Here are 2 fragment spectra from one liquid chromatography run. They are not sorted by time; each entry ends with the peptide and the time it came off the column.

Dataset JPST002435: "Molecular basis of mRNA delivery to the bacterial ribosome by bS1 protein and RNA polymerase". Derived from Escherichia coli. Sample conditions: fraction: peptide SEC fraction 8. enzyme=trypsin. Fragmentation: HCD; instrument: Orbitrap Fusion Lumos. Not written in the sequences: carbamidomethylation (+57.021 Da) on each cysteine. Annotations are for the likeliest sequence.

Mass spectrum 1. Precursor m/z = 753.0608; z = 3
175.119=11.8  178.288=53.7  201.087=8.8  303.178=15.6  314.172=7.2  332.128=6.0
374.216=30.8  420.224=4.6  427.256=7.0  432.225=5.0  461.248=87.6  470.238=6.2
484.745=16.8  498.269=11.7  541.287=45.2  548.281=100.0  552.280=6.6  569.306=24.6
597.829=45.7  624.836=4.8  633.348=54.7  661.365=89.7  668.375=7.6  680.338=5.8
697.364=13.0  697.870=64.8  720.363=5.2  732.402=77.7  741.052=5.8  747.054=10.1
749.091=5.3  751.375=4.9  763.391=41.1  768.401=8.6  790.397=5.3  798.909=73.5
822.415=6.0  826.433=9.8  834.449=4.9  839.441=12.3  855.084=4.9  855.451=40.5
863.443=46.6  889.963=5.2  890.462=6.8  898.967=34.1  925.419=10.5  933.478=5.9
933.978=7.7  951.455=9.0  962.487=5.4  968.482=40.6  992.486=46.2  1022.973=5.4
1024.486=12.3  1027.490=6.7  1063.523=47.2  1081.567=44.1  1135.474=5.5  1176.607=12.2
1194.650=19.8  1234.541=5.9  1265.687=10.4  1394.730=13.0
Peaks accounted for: y1 = 175.119, internal AE = 201.087, y2 = 303.178, internal AEL = 314.172, internal AEM = 332.128, y3 = 374.216, internal AELL = 427.256, y8(2+) = 432.225, y4 = 461.248, b4 = 470.238, y5 = 548.281, b5-NH3 = 552.280, b5 = 569.306, y6 = 661.365, b6-NH3 = 680.338, b6 = 697.364, y7 = 732.402, precursor-H2O(3+) = 747.054, b7-NH3 = 751.375, b7 = 768.401, b8-NH3 = 822.415, b8 = 839.441, y8 = 863.443, b9-NH3 = 951.455, b9 = 968.482, y9 = 992.486, y10 = 1063.523, b10 = 1081.567, y11 = 1176.607, b11 = 1194.650, b12 = 1265.687, b13 = 1394.730
Likeliest peptide: LNQNVQAAELLAEMAISSAQR
ID confidence: 99%
RT (min): 91.3

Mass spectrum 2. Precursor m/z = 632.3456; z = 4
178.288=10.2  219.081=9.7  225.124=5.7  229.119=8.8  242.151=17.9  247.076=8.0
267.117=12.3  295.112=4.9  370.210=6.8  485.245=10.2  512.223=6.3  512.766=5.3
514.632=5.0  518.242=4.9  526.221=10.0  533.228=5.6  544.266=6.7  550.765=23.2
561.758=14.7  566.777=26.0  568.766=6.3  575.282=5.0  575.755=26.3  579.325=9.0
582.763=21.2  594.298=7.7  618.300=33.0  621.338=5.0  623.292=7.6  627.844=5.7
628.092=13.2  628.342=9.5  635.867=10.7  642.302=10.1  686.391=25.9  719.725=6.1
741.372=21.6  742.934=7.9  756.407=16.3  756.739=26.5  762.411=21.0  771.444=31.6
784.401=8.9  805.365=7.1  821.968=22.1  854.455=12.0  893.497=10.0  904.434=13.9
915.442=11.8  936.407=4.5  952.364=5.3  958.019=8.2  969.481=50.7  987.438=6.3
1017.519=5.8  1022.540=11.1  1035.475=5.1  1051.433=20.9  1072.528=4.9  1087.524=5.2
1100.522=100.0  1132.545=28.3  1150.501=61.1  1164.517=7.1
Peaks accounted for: b2-NH3 = 225.124, b2 = 242.151, b3 = 370.210, y13(3+) = 514.632, y9(2+) = 579.325, precursor-H2O(4+) = 627.844, precursor-NH3(4+) = 628.092, precursor-NH3(4+) 13C = 628.342, y10(2+) = 635.867, y11(2+) = 686.391, y18(3+) = 719.725, y12(2+) = 742.934, y19(3+) = 762.411, y13(2+) = 771.444, y14(2+) = 821.968, y15(2+) = 893.497, y16(2+) = 958.019, y17(2+) = 1022.540
Likeliest peptide: LQQIEEE(me)TGLTIEQVKDINRR
ID confidence: 85%
Next best: other (confidence 15%)
RT (min): 53.3